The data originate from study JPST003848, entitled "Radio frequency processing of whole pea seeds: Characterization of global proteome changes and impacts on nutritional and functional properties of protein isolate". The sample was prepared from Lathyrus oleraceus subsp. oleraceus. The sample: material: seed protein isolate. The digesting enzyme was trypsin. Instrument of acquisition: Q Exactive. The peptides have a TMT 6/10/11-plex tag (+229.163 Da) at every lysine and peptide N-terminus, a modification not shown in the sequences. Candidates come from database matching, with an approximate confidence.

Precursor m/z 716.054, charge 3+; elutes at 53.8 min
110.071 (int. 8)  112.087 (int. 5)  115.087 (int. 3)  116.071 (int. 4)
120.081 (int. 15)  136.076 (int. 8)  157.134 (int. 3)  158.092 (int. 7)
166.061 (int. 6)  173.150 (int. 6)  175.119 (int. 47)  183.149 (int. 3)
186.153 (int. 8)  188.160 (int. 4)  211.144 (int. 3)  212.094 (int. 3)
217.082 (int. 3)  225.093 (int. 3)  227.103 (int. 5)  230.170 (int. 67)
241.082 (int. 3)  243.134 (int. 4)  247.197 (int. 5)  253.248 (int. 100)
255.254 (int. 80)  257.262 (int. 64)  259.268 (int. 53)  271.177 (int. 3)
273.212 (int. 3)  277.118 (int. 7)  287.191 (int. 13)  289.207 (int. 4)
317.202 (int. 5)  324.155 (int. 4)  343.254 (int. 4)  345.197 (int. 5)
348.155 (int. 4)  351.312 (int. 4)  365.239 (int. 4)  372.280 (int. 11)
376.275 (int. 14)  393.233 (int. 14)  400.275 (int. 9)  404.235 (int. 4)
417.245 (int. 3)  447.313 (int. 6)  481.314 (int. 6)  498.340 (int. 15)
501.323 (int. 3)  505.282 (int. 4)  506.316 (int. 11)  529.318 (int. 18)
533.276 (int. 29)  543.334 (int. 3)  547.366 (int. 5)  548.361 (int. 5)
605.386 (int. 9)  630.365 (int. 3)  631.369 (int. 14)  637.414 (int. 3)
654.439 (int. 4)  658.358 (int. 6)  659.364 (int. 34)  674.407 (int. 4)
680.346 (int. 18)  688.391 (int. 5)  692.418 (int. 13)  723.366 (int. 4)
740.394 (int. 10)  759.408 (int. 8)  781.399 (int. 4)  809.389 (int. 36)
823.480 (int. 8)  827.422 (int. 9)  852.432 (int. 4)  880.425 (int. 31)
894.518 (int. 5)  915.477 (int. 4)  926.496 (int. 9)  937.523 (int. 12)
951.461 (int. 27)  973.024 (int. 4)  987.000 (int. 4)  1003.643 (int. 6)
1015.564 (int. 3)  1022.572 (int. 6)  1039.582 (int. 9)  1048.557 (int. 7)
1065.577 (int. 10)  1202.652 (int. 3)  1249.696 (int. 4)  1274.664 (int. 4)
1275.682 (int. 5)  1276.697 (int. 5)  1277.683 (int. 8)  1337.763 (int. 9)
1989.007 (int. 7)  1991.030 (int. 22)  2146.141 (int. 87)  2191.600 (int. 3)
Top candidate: SSEFEAAIQNGERPLLR
Confidence: confident
Modifications: only the fixed ones
Intensity explained: 38%
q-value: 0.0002
Source protein: Protein transport protein Sec31B (KIW84_075147, A0A9D4ZXQ5)
Residues: 403-419
Taxon: Pisum sativum
Labelled peaks:
- 175.119: y1
- 498.340: y4
- 654.439: y5
- 1337.763: y12
- 915.477: y16²⁺
- 317.202: b1
- 404.235: b2
- 533.276: b3
- 680.346: b4
- 809.389: b5
- 880.425: b6
- 951.461: b7
- 158.092: y1-NH3
- 271.177: y2-NH3
- 481.314: y4-NH3
- 637.414: y5-NH3
- 823.480: y7-NH3
- 937.523: y8-NH3
- 1065.577: y9-NH3
- 1249.696: y11-NH3
- 289.207: a1
- 505.282: a3
- 852.432: a6
- 2146.141: precursor
- 348.155: internal FEA
- 112.087: immonium R-NH3
- 120.081: immonium F
- 230.170: whole tag
Another precursor seems to contribute: YLVSPPEIER/2 at m/z 716.41, with y3 417.245, b2 506.316, b3 605.386, b4 692.418, y6 740.394, y7 827.422, y8 926.496, b7 1015.564, y9 1039.582